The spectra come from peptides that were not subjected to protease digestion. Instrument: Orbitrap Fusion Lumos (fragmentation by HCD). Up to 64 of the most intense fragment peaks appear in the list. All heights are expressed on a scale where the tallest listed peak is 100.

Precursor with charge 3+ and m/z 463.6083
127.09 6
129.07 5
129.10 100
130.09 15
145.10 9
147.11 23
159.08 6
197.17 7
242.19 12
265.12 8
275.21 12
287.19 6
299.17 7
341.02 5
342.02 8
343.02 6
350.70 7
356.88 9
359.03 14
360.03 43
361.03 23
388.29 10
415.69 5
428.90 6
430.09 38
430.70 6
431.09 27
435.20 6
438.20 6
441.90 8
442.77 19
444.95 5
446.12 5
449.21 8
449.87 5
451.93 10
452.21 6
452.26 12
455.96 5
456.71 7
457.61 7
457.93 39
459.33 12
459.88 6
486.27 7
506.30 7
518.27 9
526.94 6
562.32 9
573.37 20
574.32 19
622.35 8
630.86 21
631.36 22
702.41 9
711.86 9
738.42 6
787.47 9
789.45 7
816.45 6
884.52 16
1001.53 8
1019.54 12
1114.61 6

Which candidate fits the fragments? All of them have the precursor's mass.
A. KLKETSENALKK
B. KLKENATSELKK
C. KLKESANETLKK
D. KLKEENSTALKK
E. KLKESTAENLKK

Candidate A, KLKETSENALKK. Series b and y, matched ions: 15 for A, 9 for B, 9 for C, 10 for D and 10 for E.

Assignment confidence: secure, 99%
Ion assignments: 129.10 is y1-H2O, 130.09 is y1-NH3, 147.11 is y1, 242.19 is b2, 275.21 is y2, 287.19 is y5++, 299.17 is int NAL, 388.29 is y3, 457.61 is precursor-H2O+++, 457.93 is precursor-NH3+++, 459.33 is y4, 573.37 is y5, 574.32 is y10++, 622.35 is y11-NH3++, 630.86 is y11++, 631.36 is y11++ M+1, 702.41 is y6, 789.45 is y7, 816.45 is b7, 1001.53 is b9, 1019.54 is y9, 1114.61 is b10
Likely co-fragmented peptide: KTYIPPKGETKK (3+, m/z 463.94): 506.30 is b4, 562.32 is y5, 787.47 is y7, 884.52 is y8